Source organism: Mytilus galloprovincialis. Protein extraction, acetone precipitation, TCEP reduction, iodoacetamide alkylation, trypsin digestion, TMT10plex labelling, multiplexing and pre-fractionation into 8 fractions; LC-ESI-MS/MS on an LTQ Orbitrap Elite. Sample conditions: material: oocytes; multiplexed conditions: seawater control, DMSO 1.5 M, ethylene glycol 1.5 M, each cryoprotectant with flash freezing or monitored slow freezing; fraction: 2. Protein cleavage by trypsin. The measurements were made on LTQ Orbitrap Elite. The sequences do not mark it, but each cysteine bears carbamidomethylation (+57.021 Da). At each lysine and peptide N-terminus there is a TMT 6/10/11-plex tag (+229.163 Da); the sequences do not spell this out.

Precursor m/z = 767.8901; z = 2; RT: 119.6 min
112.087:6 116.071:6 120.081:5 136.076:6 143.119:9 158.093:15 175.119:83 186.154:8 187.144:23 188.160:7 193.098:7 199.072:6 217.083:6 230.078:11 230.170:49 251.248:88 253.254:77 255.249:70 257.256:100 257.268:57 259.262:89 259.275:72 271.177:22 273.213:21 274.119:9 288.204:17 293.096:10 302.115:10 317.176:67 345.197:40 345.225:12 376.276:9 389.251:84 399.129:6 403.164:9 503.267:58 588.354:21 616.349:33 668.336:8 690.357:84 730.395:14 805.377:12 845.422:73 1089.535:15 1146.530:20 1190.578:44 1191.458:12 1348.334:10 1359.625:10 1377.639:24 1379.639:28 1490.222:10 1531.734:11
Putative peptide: DTGINDWDTLR
Confidence: very strong
PTMs: only the fixed ones
Formula: C63[13C]4H104N17[15N]O23
Share of listed intensity explained: 44%
Source protein: Ribonucleoside-diphosphate reductase subunit M1 (MGAL_10B016228, A0A8B6FGC7)
Annotated peaks: y1 (175.12) | y2 (288.20) | y3 (389.25) | y5 (690.36) | y6 (805.38) | y9 (1089.54) | y10 (1190.58) | b1 (345.20) | b3 (503.27) | b4 (616.35) | b5 (730.40) | b6 (845.42) | b8 (1146.53) | y1-17 (158.09) | y2-17 (271.18) | a4 (588.35) | int WDT (403.16) | imm(R-17) (112.09) | tag ion (230.17)